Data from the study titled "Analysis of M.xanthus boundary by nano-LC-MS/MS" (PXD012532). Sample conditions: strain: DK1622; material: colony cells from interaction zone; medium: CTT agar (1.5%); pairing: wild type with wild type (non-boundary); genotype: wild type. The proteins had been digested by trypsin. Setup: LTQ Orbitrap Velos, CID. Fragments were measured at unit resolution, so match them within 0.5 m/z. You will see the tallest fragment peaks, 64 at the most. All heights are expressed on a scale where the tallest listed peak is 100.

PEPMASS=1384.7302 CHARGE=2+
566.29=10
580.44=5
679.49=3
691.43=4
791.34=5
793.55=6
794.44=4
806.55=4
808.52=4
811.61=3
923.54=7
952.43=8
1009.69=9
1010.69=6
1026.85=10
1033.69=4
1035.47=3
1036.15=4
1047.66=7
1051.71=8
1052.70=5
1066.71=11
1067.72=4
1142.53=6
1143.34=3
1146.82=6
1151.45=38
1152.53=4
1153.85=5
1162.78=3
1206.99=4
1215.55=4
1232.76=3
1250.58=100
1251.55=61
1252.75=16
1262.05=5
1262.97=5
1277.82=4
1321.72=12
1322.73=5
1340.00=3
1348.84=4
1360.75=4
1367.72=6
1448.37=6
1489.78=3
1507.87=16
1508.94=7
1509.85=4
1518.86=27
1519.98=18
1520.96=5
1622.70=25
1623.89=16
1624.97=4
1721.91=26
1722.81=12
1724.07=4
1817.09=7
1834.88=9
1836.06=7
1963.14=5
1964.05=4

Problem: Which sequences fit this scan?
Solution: ILLQPQLQIVDEGAPSGGPSSDMFLR [99%]

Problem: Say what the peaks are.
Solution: y12 at 1250.58; y12 iso1 at 1251.55; y22++ at 1151.45; b14 at 1518.86; y17 at 1721.91; y16 at 1622.70; b14 iso1 at 1519.98; y15 at 1507.87; y16 iso1 at 1623.89; y17 iso1 at 1722.81; y13 at 1321.72; y10 at 1066.71; y4 at 566.29; y9 at 1009.69; y18 at 1834.88; y8 at 952.43; y15 iso1 at 1508.94; y18 iso1 at 1836.06; b9 at 1047.66; b18 at 1817.09; b10 at 1146.82; y9 iso1 at 1010.69; y19 at 1963.14; y13 iso1 at 1322.73; y19 iso1 at 1964.05; y10 iso1 at 1067.72; b7 at 806.55; y14-H2O at 1360.75; y15-H2O at 1489.78; y12-H2O at 1232.76

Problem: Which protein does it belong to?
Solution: Porin (MXAN_5855, Q1D031), residues 58 to 83.

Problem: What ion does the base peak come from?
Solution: The ion y12 gives the peak at m/z 1250.58; it corresponds to the last 12 residues (PSGGPSSDMFLR), charge 1+.

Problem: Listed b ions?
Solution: b7, b9, b10, b14 and b18.